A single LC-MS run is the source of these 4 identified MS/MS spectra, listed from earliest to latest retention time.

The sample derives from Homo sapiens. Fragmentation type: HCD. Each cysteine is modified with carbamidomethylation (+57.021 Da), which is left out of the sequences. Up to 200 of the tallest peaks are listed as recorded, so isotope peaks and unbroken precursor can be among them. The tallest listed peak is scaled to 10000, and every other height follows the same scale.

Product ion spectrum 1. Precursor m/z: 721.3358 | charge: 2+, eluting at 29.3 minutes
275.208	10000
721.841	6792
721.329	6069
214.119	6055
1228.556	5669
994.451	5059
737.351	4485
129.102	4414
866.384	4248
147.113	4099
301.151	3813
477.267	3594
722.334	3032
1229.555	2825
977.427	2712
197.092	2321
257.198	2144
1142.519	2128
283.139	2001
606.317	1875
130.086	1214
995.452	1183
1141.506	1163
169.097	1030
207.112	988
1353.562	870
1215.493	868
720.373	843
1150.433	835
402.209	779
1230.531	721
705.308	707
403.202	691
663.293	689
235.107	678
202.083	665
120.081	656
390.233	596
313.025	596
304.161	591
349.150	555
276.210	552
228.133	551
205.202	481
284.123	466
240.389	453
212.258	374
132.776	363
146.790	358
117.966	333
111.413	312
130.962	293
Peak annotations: y1+ = 147.113 | y2+ = 275.208 | y3+ = 390.233 | y4+ = 477.267 | y6+ = 737.351 | y7+ = 866.384 | y8+ = 994.451 | y10+ = 1228.556 | b2+ = 214.119 | b3+ = 301.151 | y1-H2O+ = 129.102 | y1-NH3+ = 130.086 | y2-H2O+ = 257.198 | y8-NH3+ = 977.427 | y11-NH3++ = 663.293 | b2-NH3+ = 197.092 | b3-H2O+ = 283.139 | b3-NH3+ = 284.123 | b10-NH3+ = 1150.433 | internal NS = 202.083 | internal SF-CO = 207.112 | internal SF = 235.107 | internal NSF = 349.150 | F immonium = 120.081 | y2+ M+1 = 276.210 | y8+ M+1 = 995.452 | y10+ M+1 = 1229.555
Peptide call: VNSFQEMESDKK (confidence 99%)
Chemical formula: C60H96N16O23S
Error: +1.1 ppm
Cleavages seen: 9 of 11

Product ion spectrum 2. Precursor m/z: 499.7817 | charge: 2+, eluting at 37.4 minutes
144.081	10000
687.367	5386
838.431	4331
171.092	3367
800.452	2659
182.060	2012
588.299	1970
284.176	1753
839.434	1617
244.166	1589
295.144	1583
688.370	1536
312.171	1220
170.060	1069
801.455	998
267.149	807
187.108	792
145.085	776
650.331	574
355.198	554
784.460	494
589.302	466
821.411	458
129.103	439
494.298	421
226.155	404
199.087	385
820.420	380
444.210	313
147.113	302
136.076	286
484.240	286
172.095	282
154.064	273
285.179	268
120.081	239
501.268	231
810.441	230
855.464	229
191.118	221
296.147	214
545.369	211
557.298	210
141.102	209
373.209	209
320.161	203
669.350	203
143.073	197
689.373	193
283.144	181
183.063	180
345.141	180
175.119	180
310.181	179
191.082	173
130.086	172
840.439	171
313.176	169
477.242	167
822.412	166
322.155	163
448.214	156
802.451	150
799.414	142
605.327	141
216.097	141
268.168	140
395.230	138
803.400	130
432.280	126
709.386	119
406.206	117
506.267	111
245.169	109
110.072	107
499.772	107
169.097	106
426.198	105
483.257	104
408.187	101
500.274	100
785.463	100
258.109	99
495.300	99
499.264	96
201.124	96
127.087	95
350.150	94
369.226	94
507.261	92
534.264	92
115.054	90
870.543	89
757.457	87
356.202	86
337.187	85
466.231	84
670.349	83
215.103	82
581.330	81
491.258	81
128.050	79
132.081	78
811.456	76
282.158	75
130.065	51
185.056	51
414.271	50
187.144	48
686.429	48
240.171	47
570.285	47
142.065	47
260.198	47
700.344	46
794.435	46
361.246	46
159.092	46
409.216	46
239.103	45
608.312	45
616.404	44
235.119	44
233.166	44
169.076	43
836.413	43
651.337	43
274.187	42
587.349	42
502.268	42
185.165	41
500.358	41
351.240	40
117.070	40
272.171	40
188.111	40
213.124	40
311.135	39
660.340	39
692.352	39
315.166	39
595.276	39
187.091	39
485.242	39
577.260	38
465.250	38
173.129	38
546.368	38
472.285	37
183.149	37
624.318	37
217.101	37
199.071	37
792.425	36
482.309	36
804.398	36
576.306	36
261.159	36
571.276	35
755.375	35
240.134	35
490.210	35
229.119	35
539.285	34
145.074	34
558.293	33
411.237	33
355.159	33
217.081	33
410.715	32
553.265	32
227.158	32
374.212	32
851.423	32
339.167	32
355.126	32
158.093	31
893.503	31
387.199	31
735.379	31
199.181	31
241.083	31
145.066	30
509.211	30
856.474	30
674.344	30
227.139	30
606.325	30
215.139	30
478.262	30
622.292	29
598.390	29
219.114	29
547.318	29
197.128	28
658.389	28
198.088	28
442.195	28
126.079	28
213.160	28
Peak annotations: y1+ = 147.113 | y2+ = 244.166 | y3+ = 373.209 | y5+ = 588.299 | y6+ = 687.367 | y7+ = 800.452 | y1-H2O+ = 129.103 | y1-NH3+ = 130.086 | y2-H2O+ = 226.155 | y2-NH3+ = 227.139 | y3-H2O+ = 355.198 | y4-H2O+ = 483.257 | y4-NH3+ = 484.240 | y5-H2O+ = 570.285 | y5-NH3+ = 571.276 | y6-H2O+ = 669.350 | internal VSQ = 315.166 | internal SQE = 345.141 | internal QEP = 355.159 | internal SQEP = 442.195 | internal VSQE = 444.210 | y2-H2O+ M+1 = 227.158 | y2+ M+1 = 245.169 | y3-H2O+ M+1 = 356.202 | y3+ M+1 = 374.212 | y4-NH3+ M+1 = 485.242 | y5+ M+1 = 589.302 | y6-H2O+ M+1 = 670.349 | y6+ M+1 = 688.370 | y6+ M+2 = 689.373 | y7+ M+1 = 801.455
Peptide call: [Acetyl]-RLVSQEPK (confidence 90%)
Chemical formula: C43H75N13O14
Error: -6.8 ppm
Cleavages seen: 6 of 7

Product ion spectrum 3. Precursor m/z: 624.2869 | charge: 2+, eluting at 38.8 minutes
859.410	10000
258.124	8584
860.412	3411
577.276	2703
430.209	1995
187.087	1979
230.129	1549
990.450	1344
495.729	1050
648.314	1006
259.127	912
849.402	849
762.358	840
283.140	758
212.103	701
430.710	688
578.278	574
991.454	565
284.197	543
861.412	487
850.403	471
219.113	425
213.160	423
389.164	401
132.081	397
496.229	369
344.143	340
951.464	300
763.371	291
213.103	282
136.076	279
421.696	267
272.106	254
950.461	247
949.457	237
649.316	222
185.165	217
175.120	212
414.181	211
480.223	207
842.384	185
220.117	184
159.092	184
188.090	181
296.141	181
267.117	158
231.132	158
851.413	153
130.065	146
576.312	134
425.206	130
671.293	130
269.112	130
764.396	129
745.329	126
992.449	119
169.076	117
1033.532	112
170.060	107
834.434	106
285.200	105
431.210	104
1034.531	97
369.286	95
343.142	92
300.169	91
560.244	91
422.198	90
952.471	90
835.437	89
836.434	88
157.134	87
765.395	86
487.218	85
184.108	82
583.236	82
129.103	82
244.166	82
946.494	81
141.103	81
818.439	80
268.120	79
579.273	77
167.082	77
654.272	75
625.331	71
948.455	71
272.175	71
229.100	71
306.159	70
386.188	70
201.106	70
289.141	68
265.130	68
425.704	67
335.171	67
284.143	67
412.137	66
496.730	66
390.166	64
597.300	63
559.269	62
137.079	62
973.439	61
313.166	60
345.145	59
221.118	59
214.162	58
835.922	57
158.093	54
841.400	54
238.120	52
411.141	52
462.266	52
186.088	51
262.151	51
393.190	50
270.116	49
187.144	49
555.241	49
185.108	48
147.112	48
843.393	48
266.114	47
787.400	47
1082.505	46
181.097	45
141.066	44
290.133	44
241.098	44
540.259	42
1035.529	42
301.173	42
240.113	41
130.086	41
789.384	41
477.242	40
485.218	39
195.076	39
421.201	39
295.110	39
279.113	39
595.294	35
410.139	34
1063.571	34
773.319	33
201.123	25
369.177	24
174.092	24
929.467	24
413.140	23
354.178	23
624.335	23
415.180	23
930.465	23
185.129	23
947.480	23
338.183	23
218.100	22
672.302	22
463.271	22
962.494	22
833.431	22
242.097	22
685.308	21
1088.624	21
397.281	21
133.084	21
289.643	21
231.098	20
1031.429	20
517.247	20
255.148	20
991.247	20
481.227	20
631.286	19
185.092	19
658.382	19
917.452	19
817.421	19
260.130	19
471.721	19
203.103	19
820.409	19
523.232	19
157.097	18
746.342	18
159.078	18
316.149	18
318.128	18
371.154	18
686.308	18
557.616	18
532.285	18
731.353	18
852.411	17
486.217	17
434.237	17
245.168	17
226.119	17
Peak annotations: y1+ = 175.120 | y2+ = 306.159 | y3+ = 393.190 | y4+ = 480.223 | y5+ = 577.276 | y5++ = 289.141 | y6+ = 648.314 | y7+ = 762.358 | y8+ = 859.410 | y8++ = 430.209 | y9+ = 990.450 | y9++ = 495.729 | b2+ = 258.124 | b3+ = 389.164 | b6+ = 671.293 | y1-NH3+ = 158.093 | y5-H2O+ = 559.269 | y6-NH3+ = 631.286 | y6-NH3++ = 316.149 | y7-NH3+ = 745.329 | y8-H2O+ = 841.400 | y8-NH3+ = 842.384 | y8-H2O++ = 421.201 | y8-NH3++ = 421.696 | y9-NH3++ = 487.218 | b2-H2O+ = 240.113 | b3-H2O+ = 371.154 | b5-NH3+ = 583.236 | b6-NH3+ = 654.272 | a2+ = 230.129 | internal PS-CO = 157.097 | internal PS-H2O = 167.082 | internal PN-CO = 184.108 | internal PS = 185.092 | internal NA = 186.088 | internal MP-CO = 201.106 | internal PN = 212.103 | internal MP = 229.100 | internal PNA = 283.140 | internal WM-CO = 290.133 | internal WM = 318.128 | internal MPN = 343.142 | internal MPNA = 414.181 | internal WMP = 415.180 | W immonium = 159.092 | a2+ M+1 = 231.132 | b2+ M+1 = 259.127 | b2+ M+2 = 260.130 | internal PNA M+1 = 284.143 | y5++ M+1 = 289.643 | b3+ M+1 = 390.166 | y8-NH3++ M+1 = 422.198 | y8++ M+1 = 430.710 | y8++ M+2 = 431.210 | y4+ M+1 = 481.227 | y9++ M+1 = 496.229 | y9++ M+2 = 496.730 | y5+ M+1 = 578.278 | y6+ M+1 = 649.316 | b6+ M+1 = 672.302 | y8-NH3+ M+1 = 843.393 | y8+ M+1 = 860.412 | y8+ M+2 = 861.412 | y9+ M+1 = 991.454 | y9+ M+2 = 992.449
Peptide call: AWMPNAPSSMR (confidence 99%)
Chemical formula: C53H82N16O15S2
Error: +0.4 ppm
Cleavages seen: 9 of 10

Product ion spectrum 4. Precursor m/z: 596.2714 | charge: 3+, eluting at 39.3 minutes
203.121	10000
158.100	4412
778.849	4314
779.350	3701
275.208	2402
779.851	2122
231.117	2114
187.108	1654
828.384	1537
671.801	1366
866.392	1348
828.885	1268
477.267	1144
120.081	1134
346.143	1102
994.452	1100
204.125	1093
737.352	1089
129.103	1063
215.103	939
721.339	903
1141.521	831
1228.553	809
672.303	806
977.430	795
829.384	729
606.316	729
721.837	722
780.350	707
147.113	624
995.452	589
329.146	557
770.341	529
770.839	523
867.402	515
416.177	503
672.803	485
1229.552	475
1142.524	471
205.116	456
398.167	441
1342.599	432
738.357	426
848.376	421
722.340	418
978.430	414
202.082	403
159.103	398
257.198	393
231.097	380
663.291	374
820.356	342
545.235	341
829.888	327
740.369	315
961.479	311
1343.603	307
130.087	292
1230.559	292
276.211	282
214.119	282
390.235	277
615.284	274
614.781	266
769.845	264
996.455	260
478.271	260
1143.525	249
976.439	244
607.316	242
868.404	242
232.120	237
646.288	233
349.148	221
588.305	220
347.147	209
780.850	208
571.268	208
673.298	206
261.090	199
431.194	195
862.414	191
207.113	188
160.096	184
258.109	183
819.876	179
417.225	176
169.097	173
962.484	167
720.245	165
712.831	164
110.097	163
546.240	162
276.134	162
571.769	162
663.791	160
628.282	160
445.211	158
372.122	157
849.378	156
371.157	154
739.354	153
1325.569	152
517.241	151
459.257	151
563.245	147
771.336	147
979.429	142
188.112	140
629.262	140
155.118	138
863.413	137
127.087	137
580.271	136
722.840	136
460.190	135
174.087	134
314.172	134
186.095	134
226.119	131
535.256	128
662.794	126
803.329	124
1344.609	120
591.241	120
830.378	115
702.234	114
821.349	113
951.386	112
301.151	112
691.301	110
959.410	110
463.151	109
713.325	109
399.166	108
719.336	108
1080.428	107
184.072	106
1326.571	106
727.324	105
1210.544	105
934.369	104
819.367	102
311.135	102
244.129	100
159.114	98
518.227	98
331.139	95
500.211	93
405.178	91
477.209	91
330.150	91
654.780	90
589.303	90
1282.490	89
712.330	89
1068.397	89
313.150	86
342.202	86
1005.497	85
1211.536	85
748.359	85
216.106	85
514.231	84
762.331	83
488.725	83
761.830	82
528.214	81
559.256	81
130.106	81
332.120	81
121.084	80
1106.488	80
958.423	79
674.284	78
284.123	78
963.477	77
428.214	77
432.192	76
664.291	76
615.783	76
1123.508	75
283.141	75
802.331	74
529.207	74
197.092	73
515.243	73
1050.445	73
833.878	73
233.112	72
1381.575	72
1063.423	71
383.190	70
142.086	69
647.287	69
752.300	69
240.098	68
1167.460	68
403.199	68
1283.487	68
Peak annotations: y1+ = 147.113 | y2+ = 275.208 | y3+ = 390.235 | y4+ = 477.267 | y5+ = 606.316 | y6+ = 737.352 | y7+ = 866.392 | y8+ = 994.452 | y9+ = 1141.521 | y9++ = 571.268 | y10+ = 1228.553 | y10++ = 614.781 | y11+ = 1342.599 | y11++ = 671.801 | y12++ = 721.339 | y13++ = 778.849 | y14++ = 828.384 | b2+ = 231.117 | b3+ = 346.143 | b4+ = 445.211 | b5+ = 559.256 | b6+ = 646.288 | y1-H2O+ = 129.103 | y1-NH3+ = 130.087 | y2-H2O+ = 257.198 | y3-NH3++ = 187.108 | y4-H2O+ = 459.257 | y5-H2O+ = 588.305 | y6-H2O+ = 719.336 | y7-H2O+ = 848.376 | y8-H2O+ = 976.439 | y8-NH3+ = 977.430 | y8-H2O++ = 488.725 | y9-H2O+ = 1123.508 | y10-H2O+ = 1210.544 | y11-NH3+ = 1325.569 | y11-H2O++ = 662.794 | y11-NH3++ = 663.291 | y12-H2O++ = 712.330 | y13-H2O++ = 769.845 | y13-NH3++ = 770.341 | y14-NH3++ = 819.876 | b6-H2O+ = 628.282 | b6-NH3+ = 629.262 | a2+ = 203.121 | internal NS-CO = 174.087 | internal NS-H2O = 184.072 | internal NS = 202.082 | internal VN = 214.119 | internal VD = 215.103 | internal QE-H2O = 240.098 | internal DK = 244.129 | internal QE = 258.109 | internal EM = 261.090 | internal FQ = 276.134 | internal VNS-H2O = 283.141 | internal VNS = 301.151 | internal VDV = 314.172 | internal DVN = 329.146 | internal NSF-H2O = 331.139 | internal NSF = 349.148 | internal FQE = 405.178 | internal DVNS = 416.177 | internal VDVN = 428.214 | internal MESD = 463.151 | internal NSFQ = 477.209 | F immonium = 120.081 | F immonium M+1 = 121.084 | y1-H2O+ M+1 = 130.106 | a2+ M+1 = 204.125 | internal VD M+1 = 216.106 | b2+ M+1 = 232.120 | y2+ M+1 = 276.211 | internal DVN M+1 = 330.150 | b3+ M+1 = 347.147 | y4+ M+1 = 478.271 | y9++ M+1 = 571.769 | y5+ M+1 = 607.316 | y10++ M+1 = 615.284 | y10++ M+2 = 615.783 | b6+ M+1 = 647.287 | y11-NH3++ M+1 = 663.791 | y11-NH3++ M+2 = 664.291 | y11++ M+1 = 672.303 | y11++ M+2 = 672.803 | y11++ M+3 = 673.298 | y12++ M+1 = 721.837 | y12++ M+2 = 722.340 | y12++ M+3 = 722.840 | y6+ M+1 = 738.357 | y6+ M+2 = 739.354 | y13-NH3++ M+1 = 770.839 | y13-NH3++ M+2 = 771.336 | y13++ M+1 = 779.350 | y13++ M+2 = 779.851 | y13++ M+3 = 780.350 | y14++ M+1 = 828.885 | y14++ M+2 = 829.384 | y14++ M+3 = 829.888 | y7-H2O+ M+1 = 849.378 | y7+ M+1 = 867.402 | y7+ M+2 = 868.404 | y8-NH3+ M+1 = 978.430 | y8-NH3+ M+2 = 979.429 | y8+ M+1 = 995.452 | y8+ M+2 = 996.455 | y9+ M+1 = 1142.524 | y9+ M+2 = 1143.525 | y10+ M+1 = 1229.552 | y10+ M+2 = 1230.559 | y11-NH3+ M+1 = 1326.571 | y11+ M+1 = 1343.603 | y11+ M+2 = 1344.609
Peptide call: MVDVNSFQEMESDKK (confidence 99%)
Chemical formula: C74H119N19O28S2
Error: +0.6 ppm
Cleavages seen: 14 of 14